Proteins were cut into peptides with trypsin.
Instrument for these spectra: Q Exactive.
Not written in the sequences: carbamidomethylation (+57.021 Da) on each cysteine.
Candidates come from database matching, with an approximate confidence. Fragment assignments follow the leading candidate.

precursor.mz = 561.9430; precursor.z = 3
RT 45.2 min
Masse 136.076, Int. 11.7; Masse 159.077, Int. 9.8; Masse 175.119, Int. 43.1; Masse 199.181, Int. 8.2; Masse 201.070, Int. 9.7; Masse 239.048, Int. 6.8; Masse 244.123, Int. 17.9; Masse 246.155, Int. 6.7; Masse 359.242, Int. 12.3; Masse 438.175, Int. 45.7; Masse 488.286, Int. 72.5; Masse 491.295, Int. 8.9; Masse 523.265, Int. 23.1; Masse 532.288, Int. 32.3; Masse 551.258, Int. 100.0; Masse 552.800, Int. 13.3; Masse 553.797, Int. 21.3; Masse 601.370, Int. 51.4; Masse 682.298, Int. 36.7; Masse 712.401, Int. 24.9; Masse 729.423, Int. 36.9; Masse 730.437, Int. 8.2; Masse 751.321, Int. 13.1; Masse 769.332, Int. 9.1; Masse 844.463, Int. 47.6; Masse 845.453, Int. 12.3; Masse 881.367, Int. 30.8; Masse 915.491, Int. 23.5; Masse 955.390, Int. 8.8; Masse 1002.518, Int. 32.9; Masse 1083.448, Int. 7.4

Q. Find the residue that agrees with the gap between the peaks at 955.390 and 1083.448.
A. Observed 128.058, residue mass 128.059, matched to glutamine (Q).

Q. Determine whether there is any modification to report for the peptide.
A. No reportable modification.

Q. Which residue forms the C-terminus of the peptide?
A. R (arginine).

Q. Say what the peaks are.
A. y1 175.119; y2 246.155; y3 359.242; y4 488.286; y5 601.370; y6 729.423; y7 844.463; y8 915.491; y9 1002.518; b5 438.175; b6 551.258; b7 682.298; b8 769.332; b10 955.390; b11 1083.448; y6-17 712.401; b8-18 751.321; a6 523.265; internal SA 159.077

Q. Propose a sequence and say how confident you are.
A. HGDGALMSADQIEIAR - 0.99

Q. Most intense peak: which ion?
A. m/z 551.258 is assigned as b6, that is, the first 6 residues (HGDGAL), charge 1+.

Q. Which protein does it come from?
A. Myosin-14 (BruAb1_1582, Q57BS7), residues 234 to 249.

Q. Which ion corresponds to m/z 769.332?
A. The peak at m/z 769.332 is assigned to b8, which represents the first 8 residues (HGDGALMS), charge 1+.